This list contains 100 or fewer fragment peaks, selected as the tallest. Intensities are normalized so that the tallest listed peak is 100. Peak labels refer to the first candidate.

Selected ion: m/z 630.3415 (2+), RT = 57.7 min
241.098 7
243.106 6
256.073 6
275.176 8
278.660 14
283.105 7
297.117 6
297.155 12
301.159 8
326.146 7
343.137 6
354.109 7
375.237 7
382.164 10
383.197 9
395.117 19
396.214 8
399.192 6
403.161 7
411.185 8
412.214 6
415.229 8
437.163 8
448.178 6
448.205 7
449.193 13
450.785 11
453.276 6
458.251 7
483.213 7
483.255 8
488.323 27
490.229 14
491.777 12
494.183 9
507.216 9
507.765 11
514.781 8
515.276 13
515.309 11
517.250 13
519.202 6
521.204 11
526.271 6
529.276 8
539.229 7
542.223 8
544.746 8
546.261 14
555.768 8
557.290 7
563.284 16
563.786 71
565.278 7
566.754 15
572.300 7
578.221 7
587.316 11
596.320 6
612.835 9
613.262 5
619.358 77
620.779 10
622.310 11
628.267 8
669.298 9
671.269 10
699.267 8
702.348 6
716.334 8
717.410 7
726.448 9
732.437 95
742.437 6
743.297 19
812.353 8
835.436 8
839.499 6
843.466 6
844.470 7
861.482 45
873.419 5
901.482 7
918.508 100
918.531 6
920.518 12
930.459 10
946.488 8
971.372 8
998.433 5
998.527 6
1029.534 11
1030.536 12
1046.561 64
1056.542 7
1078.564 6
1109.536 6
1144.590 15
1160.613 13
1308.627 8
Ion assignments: 375.237 is y3 +SLR | 488.323 is y4 +L | 619.358 is y5 +M | 732.437 is y6 +L | 861.482 is y7 +E | 918.508 is y8 +G | 1046.561 is y9 +Q | 1160.613 is y10 +N | 399.192 is b4 | 843.466 is y7-18 | 844.470 is y7-17 | 901.482 is y8-17 | 1029.534 is y9-17 | 514.781 is y9-18(2+) | 515.276 is y9-17(2+) | 572.300 is y10-17(2+) | 1030.536 is y9-17 M+1
Call: VNQGELMLSLR
Match probability: 99%
Next best: none close
Mods: none
Formula: C53H94N16O17S
Precursor error: -1.5 ppm
Matched intensity: 39%
Cleavages seen: 8 of 10
Source protein: Alpha-2-macroglobulin isoform X1 (LOC106597686, A0ABM3FAW5)
Residues whose order the peaks leave open: S9-R11

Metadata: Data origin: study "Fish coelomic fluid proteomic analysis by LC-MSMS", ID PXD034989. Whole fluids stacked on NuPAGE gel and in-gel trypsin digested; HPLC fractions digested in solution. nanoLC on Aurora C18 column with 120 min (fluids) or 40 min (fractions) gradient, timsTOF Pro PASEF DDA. Proteolysis: trypsin. Instrument for these spectra: timsTOF Pro.